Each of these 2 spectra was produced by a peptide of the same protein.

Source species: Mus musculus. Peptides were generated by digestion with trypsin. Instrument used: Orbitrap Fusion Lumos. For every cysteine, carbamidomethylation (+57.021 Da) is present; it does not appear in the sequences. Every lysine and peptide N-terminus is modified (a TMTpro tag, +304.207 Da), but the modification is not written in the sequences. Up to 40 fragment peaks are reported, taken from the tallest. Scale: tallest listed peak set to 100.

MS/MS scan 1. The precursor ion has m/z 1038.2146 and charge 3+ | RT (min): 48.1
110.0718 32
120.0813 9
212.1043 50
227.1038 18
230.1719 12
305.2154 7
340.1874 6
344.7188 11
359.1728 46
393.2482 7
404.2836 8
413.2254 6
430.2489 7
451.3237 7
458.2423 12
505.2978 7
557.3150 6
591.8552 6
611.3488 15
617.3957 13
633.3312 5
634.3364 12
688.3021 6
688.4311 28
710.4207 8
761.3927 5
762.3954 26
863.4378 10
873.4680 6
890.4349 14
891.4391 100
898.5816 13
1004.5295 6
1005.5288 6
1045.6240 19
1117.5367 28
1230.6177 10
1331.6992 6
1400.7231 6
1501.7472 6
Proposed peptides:
* VVNAPIFHVNSDDPEAVMYVCK: 99%
Ion assignments:
110.0718,imm. H
688.4311,b4+
1045.6240,b7+
611.3488,y2+
898.5816,b6+
617.3957,b3+
120.0813,imm. F
404.2836,b1+
710.4207,y3+
451.3237,y1+
305.2154,cleaved tag
1005.5288,b16++
1400.7231,y9+
873.4680,y4+
591.8552,b8++
1004.5295,y5+

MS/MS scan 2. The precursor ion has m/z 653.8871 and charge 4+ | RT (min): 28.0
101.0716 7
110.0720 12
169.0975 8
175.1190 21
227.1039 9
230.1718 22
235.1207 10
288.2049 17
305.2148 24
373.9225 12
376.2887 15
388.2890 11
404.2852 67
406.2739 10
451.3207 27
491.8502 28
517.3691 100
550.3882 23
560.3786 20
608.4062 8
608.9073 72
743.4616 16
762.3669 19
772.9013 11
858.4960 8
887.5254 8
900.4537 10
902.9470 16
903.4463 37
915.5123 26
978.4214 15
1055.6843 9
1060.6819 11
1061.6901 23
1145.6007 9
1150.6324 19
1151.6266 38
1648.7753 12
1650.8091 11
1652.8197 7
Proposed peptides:
* VIPENGPAAQDPHKVK: 90%
Ion assignments:
517.3691,b2+
608.9073,y5++
404.2852,b1+
491.8502,y3++
451.3207,y1+
305.2148,cleaved tag
550.3882,y2+
560.3786,y4++
743.4616,b4+
376.2887,a1+
373.9225,y4+++
110.0720,imm. H
235.1207,int PH
406.2739,y5+++
227.1039,int PE
169.0975,int PA
101.0716,imm. Q

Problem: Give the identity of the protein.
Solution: 2-oxoglutarate dehydrogenase complex component E1 (Ogdh, Q60597).

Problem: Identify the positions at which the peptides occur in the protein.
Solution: VVNAPIFHVNSDDPEAVMYVCK (467-488), VIPENGPAAQDPHKVK (884-899).

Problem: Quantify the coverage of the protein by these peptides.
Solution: A total of 38 of 1023 residues (4%).